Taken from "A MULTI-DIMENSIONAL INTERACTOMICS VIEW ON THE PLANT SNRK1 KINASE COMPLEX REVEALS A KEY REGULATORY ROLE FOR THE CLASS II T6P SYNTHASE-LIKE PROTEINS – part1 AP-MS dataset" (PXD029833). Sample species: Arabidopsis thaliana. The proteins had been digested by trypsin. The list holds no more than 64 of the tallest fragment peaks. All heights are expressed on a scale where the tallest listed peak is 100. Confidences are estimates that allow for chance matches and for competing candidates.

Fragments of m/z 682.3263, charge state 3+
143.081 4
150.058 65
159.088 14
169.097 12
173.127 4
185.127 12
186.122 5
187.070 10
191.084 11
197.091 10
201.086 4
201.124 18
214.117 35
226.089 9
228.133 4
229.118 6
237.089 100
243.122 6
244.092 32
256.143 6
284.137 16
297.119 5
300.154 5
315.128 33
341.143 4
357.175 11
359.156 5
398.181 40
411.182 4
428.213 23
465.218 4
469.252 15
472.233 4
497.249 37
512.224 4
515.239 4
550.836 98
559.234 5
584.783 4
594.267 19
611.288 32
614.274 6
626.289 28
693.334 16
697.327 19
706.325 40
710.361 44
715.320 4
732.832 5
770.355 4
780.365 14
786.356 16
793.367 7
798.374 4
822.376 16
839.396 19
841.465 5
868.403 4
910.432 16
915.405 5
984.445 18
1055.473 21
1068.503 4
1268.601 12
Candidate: VNPWNVEATGEALNEALSM (prob. 0.99)
PTMs: none | Chemical formula: C88H137N23O31S | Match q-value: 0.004 | Neutral mass: 2043.957 Da
Peaks accounted for: 150.058 = y1+ | 159.088 = imm. W | 173.127 = int. LS-CO | 185.127 = int. AL | 186.122 = a2+ | 187.070 = int. GE | 197.091 = b2-NH3+ | 201.086 = int. EA | 201.124 = int. LS | 214.117 = b2+ | 228.133 = int. LN | 229.118 = int. VE | 237.089 = y2+ | 244.092 = int. NE | 256.143 = int. PW-CO | 284.137 = int. PW | 297.119 = int. NEA-H2O | 300.154 = int. VEA | 315.128 = int. NEA | 357.175 = int. LNE | 359.156 = int. EATG | 398.181 = int. NPW | 428.213 = int. EALN | 469.252 = a4+ | 497.249 = b4+ | 512.224 = int. NPWN | 594.267 = b5-NH3+ | 611.288 = b5+ | 626.289 = int. PWNVE | 693.334 = b6-NH3+ | 697.327 = int. PWNVEA | 710.361 = b6+ | 822.376 = b7-NH3+ | 839.396 = b7+ | 910.432 = b8+ | 1068.503 = b10+ | 1268.601 = b12+